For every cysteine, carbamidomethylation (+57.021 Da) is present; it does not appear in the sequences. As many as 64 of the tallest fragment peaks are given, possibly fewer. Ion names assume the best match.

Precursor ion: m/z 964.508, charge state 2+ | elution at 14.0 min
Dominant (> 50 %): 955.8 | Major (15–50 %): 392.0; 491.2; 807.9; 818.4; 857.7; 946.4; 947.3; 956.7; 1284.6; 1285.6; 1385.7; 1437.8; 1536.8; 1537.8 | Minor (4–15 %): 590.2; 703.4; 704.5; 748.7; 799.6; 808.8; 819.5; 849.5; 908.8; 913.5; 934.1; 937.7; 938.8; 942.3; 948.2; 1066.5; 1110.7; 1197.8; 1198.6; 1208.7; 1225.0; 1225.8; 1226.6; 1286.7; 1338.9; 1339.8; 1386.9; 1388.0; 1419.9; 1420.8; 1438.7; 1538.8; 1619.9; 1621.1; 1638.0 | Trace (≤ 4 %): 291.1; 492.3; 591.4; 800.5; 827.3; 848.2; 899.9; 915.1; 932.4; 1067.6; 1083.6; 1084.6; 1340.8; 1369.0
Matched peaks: y3 +GSK 291.1, y4 +T 392.0, y5 +V 491.2, y8 +DLV 818.4, y10 +QH 1083.6, y11 +N 1197.8, y12 +S 1284.6, y13 +T 1385.7, y15++ +TQ 807.9, y16++ +V 857.7, b10 1110.7, b13 +DLV 1437.8, b14 +V 1536.8, b15 +T 1638.0, y10-NH3 1066.5, b8-H2O 827.3, b11-NH3 1208.7, b13-H2O 1419.9, b13-NH3 1420.8, b15-H2O 1619.9, y7 or a7 703.4, precursor-H2O++ 955.8, y5 13C 492.3, y8 13C 819.5, y10-NH3 13C 1067.6, y10 13C 1084.6, y11 13C 1198.6, y12 13C 1285.6, y13 13C 1386.9, b13 13C 1438.7, b14 13C 1537.8
Candidates, best first:
1) LTVTQTSNQHDLVVTGSK (near certain, 99%)
Modified residues: none; Chemical formula: C81H138N24O30; Theoretical neutral mass: 1927.0011 Da; Bond coverage: 10 of 17; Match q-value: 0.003; Precursor neutral mass: 1927.001 Da; Cleavage: one end was not made by the enzyme; Stretches of unproven order: L1-T2, T4-Q5, Q9-H10, D11-V13, G16-K18

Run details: The sample was prepared from Mus musculus. Conditions of this sample: material: brain cortex; time: embryonic day 18. Digested with trypsin. Fragmentation by CID; spectra measured on Orbitrap Exploris 480. Fragment tolerance: 0.5 m/z.